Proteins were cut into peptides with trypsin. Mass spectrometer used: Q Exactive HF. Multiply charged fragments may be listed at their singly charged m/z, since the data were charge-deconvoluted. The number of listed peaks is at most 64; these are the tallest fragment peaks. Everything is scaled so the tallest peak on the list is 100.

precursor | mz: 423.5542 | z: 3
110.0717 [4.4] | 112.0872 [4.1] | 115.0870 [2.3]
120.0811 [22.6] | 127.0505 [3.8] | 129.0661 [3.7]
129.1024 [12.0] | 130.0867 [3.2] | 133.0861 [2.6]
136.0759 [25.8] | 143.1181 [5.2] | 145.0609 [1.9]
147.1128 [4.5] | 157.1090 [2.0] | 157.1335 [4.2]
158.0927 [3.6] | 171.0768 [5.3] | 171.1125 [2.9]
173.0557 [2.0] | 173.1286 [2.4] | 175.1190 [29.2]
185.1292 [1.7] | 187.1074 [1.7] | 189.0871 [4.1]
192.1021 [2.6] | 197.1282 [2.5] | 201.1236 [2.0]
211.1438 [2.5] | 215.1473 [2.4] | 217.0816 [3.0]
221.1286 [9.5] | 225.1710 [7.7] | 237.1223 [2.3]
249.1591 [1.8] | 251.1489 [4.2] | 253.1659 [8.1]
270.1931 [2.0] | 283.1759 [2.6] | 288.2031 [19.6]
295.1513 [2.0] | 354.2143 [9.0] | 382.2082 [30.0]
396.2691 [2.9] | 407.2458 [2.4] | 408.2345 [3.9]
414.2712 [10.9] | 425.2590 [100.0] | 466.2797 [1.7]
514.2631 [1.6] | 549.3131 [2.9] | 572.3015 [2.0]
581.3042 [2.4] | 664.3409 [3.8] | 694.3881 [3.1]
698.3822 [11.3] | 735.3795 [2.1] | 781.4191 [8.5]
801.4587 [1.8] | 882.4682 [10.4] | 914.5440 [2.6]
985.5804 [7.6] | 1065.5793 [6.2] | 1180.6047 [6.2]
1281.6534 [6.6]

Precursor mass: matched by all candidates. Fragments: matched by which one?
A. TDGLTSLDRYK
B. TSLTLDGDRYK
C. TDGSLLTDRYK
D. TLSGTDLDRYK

The peptide is TDGLTSLDRYK (A). Matches among the b and y ions: 7 for A, 4 for B, 4 for C and 4 for D.

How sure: very strong, 99%
Assigned peaks: {"112.09": "immonium R-NH3", "129.10": "y1-H2O", "130.09": "y1-NH3", "136.08": "immonium Y", "147.11": "y1", "189.09": "a2", "217.08": "b2", "382.21": "y6-H2O²⁺", "466.28": "y3", "581.30": "y4", "694.39": "y5", "781.42": "y6", "882.47": "y7"}